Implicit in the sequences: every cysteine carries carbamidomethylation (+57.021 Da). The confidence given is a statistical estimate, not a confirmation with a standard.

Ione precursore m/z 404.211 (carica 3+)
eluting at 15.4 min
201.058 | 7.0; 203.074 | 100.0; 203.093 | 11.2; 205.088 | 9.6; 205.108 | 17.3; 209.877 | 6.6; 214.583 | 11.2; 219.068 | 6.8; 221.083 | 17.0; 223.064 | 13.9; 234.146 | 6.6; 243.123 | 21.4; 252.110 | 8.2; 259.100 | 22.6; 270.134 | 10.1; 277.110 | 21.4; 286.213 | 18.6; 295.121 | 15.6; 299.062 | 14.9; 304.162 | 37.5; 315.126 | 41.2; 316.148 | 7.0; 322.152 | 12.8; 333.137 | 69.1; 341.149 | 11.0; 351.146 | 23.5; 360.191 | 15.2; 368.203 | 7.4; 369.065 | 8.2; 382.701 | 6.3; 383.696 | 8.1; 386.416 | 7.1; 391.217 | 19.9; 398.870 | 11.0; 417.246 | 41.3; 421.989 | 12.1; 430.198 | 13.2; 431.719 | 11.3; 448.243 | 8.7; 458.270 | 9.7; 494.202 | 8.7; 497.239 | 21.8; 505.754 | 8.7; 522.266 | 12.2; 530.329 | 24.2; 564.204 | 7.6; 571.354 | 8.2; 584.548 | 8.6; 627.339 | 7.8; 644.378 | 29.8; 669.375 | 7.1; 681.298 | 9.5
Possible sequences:
  K(lac)DNHNLIER (prob. 75%)
Identified fragments: y2 at 304.162, b2 at 316.148, b5^2 at 341.149, y6-NH3^2 at 382.701, y6^2 at 391.217, y3 at 417.246, b3 at 430.198, y7^2 at 448.243, y8-NH3^2 at 497.239, y8^2 at 505.754, y4 at 530.329, y5-NH3 at 627.339, y5 at 644.378, b5 at 681.298

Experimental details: The analysed material came from Homo sapiens. Recorded for this sample: strain: HepG2; material: cells; health: hepatoblastoma; genotype: SIRT1 knockout; extract: lysine lactylation peptide enrichment (pan anti-Kla). The peptides result from digestion with trypsin. Mass spectrometer Q Exactive HF, fragmentation HCD.